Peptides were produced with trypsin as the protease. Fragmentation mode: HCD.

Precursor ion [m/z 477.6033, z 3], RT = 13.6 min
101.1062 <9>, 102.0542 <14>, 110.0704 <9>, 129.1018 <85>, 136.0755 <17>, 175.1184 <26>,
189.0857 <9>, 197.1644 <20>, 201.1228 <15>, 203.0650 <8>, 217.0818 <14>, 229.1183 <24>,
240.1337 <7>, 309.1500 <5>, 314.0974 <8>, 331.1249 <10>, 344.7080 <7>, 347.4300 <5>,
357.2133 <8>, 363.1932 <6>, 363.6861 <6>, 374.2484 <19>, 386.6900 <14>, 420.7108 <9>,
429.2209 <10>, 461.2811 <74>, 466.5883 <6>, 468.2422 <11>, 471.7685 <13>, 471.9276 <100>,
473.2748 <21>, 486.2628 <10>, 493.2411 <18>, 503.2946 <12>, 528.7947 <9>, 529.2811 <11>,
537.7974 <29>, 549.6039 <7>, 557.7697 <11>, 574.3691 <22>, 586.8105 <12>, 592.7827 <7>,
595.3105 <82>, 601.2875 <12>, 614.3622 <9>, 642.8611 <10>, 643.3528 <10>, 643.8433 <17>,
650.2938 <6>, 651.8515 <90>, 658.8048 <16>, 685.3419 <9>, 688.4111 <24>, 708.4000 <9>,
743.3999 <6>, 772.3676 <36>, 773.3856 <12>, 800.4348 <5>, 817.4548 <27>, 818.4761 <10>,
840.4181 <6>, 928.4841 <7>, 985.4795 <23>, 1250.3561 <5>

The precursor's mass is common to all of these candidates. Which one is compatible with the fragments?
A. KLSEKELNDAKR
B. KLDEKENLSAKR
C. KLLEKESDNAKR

B (KLDEKENLSAKR).

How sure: very strong, 99%
Matched peaks: a1+ = 101.1062, imm(E) = 102.0542, y1+ = 175.1184, internal LS = 201.1228, internal LD = 229.1183, y6++ = 344.7080, b3+ = 357.2133, b6-H2O++ = 363.1932, b6-NH3++ = 363.6861, y3+ = 374.2484, b7-NH3++ = 420.7108, b7++ = 429.2209, y4+ = 461.2811, b4-H2O+ = 468.2422, precursor-NH3+++ = 471.9276, y8++ = 473.2748, b4+ = 486.2628, y9-H2O++ = 528.7947, b9++ = 529.2811, y9++ = 537.7974, y5+ = 574.3691, y10-NH3++ = 586.8105, y10++ = 595.3105, b5+ = 614.3622, y11-H2O++ = 642.8611, y11-NH3++ = 643.3528, y11++ = 651.8515, y6+ = 688.4111, b6+ = 743.3999, y7-NH3+ = 800.4348, y7+ = 817.4548, b7-NH3+ = 840.4181